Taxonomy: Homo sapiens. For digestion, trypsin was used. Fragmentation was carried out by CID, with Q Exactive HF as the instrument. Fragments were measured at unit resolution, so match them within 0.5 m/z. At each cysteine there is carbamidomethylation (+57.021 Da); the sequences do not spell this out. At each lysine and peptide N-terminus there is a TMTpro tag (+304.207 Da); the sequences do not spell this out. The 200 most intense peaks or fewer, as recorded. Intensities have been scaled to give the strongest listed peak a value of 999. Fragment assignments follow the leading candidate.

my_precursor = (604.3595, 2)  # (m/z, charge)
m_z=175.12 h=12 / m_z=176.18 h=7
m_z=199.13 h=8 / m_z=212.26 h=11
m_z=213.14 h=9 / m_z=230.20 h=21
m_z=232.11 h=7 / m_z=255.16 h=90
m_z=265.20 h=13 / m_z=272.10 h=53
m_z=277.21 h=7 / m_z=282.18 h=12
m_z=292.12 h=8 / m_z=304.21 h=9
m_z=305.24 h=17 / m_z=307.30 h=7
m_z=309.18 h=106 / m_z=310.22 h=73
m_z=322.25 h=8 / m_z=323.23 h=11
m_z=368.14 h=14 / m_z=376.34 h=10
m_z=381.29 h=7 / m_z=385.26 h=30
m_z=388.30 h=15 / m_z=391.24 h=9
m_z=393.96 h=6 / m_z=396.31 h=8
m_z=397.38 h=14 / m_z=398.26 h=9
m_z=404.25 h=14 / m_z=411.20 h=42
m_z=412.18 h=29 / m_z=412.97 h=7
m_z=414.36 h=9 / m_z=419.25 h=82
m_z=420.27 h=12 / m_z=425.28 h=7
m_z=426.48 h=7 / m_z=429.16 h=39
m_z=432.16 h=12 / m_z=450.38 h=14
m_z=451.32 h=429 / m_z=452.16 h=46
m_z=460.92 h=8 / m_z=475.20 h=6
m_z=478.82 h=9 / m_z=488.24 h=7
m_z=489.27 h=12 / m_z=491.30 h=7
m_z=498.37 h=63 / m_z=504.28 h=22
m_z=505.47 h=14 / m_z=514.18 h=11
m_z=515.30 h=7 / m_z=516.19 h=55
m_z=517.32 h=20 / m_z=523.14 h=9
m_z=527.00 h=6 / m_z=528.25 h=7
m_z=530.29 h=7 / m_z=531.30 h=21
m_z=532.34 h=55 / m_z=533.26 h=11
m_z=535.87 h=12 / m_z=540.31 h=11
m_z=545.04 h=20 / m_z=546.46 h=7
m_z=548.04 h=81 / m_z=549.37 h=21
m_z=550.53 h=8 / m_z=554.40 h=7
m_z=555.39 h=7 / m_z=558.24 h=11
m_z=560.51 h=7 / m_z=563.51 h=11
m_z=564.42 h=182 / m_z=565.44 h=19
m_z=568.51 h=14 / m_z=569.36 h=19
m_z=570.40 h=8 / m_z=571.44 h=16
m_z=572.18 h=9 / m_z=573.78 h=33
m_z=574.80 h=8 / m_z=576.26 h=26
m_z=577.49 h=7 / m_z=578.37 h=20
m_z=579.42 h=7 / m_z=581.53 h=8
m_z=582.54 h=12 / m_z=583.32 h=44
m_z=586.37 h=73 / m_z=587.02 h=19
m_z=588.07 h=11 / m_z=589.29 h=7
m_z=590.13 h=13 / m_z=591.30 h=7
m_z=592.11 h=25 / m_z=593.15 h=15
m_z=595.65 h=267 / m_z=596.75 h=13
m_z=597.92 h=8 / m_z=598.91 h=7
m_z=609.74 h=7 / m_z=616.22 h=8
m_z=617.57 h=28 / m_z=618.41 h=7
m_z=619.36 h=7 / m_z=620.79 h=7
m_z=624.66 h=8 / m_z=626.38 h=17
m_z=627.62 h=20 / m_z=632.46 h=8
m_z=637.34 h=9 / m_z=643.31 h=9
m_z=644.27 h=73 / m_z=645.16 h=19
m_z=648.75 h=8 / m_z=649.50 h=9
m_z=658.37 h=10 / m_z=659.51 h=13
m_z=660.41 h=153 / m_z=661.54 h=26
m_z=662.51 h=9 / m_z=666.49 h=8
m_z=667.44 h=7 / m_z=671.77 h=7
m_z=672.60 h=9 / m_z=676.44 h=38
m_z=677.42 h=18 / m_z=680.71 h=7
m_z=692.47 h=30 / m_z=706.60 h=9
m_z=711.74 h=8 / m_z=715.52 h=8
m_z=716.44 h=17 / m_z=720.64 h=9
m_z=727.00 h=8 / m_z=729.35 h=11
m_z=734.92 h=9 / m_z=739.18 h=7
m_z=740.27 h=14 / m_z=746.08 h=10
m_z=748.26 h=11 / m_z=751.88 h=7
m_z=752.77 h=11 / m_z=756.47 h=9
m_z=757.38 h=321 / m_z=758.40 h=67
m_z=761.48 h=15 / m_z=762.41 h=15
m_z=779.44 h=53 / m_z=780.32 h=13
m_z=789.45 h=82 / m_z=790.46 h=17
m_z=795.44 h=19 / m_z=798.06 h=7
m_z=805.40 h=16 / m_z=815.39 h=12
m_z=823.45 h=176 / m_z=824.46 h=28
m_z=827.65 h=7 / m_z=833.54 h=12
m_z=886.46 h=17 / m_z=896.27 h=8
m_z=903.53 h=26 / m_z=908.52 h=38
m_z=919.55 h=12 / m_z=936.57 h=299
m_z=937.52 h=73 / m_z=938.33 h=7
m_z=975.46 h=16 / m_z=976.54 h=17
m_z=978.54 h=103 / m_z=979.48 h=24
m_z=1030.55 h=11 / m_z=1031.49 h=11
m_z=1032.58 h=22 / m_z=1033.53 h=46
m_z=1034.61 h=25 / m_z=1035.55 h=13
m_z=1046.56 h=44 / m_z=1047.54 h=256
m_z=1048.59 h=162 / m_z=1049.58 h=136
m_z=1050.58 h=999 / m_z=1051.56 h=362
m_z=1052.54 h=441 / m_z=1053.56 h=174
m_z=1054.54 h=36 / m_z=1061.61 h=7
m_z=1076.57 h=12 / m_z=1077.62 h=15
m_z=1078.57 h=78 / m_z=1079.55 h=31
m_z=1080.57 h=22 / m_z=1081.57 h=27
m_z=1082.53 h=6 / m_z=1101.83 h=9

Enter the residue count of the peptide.
Peptide length = 7 residues.

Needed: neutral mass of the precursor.
A neutral mass of 1206.704 Da follows from (m/z − 1.00728) × 2.

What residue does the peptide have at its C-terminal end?
R (arginine).

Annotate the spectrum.
272.10 (y2), 385.26 (y3), 676.44 (y5), 789.45 (y6), 419.25 (b1), 532.34 (b2), 660.41 (b3), 823.45 (b4), 936.57 (b5), 1033.53 (b6), 255.16 (y2-NH3), 531.30 (y4-NH3), 504.28 (a2), 908.52 (a5), 595.65 (p-H2O^2), 420.27 (b1+i), 533.26 (b2+i), 661.54 (b3+i), 677.42 (y5+i), 790.46 (y6+i), 824.46 (b4+i), 937.52 (b5+i), 1034.61 (b6+i)

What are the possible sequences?
NLQYLPR (confidence 99%)

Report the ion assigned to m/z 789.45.
Ion y6 is the peak at m/z 789.45: the last 6 residues (LQYLPR), charge 1+.

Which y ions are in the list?
y2, y3, y5 and y6.

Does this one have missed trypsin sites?
It has none.